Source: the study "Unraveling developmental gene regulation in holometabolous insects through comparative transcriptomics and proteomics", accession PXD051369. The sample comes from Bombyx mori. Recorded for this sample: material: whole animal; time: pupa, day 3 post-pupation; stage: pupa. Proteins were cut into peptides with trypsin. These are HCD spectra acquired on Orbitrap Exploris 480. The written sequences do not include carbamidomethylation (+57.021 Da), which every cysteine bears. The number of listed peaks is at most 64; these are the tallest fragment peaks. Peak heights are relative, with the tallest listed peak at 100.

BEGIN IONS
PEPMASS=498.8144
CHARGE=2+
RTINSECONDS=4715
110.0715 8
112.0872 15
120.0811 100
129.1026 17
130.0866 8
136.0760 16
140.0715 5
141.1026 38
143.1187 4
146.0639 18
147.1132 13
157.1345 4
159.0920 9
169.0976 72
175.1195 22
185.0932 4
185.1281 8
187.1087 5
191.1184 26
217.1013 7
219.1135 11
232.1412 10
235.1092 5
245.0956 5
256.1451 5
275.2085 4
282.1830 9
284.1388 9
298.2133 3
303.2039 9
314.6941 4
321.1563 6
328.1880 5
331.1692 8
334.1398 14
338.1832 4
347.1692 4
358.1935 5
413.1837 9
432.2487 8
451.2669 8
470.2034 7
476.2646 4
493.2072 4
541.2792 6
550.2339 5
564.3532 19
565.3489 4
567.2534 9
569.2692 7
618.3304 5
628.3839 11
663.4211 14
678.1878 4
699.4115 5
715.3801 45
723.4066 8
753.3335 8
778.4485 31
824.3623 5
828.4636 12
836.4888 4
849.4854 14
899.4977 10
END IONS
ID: LALAPGSVLR (0.90)
Mods: none | Formula: C45H81N13O12 | Calculated monoisotopic mass: 995.6128 Da | Share of listed intensity explained: 9% | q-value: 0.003 | Neutral mass: 995.614 Da | Order taken from the database: L1-A2, P5-L9
What each peak is: 112.0872 is immonium R-NH3, 157.1345 is a2, 175.1195 is y1, 185.1281 is b2, 298.2133 is b3, 314.6941 is y6^2, 628.3839 is y6, 699.4115 is y7